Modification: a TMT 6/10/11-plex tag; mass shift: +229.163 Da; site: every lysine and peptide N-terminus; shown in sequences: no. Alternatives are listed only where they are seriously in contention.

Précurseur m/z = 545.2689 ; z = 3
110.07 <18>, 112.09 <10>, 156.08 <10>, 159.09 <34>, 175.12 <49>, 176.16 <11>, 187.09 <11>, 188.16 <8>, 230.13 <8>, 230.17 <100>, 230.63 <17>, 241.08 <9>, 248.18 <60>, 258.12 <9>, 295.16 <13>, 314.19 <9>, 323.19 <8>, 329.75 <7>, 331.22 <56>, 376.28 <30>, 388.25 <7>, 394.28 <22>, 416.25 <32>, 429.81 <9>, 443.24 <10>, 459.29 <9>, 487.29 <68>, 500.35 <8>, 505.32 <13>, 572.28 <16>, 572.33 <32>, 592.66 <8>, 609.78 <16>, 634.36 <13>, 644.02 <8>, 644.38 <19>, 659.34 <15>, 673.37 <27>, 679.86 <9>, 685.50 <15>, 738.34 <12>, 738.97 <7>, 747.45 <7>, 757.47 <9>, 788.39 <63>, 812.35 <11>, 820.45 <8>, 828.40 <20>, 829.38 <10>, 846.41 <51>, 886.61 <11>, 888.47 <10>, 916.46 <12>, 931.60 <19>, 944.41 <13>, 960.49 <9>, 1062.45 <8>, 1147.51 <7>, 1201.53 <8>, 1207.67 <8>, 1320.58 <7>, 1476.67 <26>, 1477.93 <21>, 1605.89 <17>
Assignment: WAWDQEEERR
Confidence: 99%
Runners-up: none
Modified residues: only the fixed ones
Formula: C69[13C]4H105N20[15N]O22
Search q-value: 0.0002
Taxon: Canis lupus
Residues whose order the peaks leave open: none
Marked peaks: [(112.09, "Imm-R-NH3"), (159.09, "Imm-W"), (175.12, "y1+"), (230.13, "internal-AW-CO"), (230.17, "intact tag"), (230.63, "y3++"), (258.12, "internal-AW"), (295.16, "y4++"), (314.19, "y2-NH3+"), (331.22, "y2+"), (388.25, "a1+"), (416.25, "b1+"), (443.24, "y3-NH3+"), (459.29, "a2+"), (487.29, "b2+"), (572.28, "y4-NH3+"), (609.78, "y9++"), (673.37, "b3+"), (788.39, "b4+"), (828.40, "y6-H2O+"), (829.38, "y6-NH3+"), (846.41, "y6+"), (916.46, "b5+"), (944.41, "y7-NH3+"), (1147.51, "y8+"), (1201.53, "y9-NH3+")]

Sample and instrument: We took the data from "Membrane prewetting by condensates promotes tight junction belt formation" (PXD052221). Sample organism: Canis lupus familiaris. Recorded for this sample: strain: MDCK-II. Peptides were generated by digestion with trypsin. Source instrument: Orbitrap Fusion Lumos.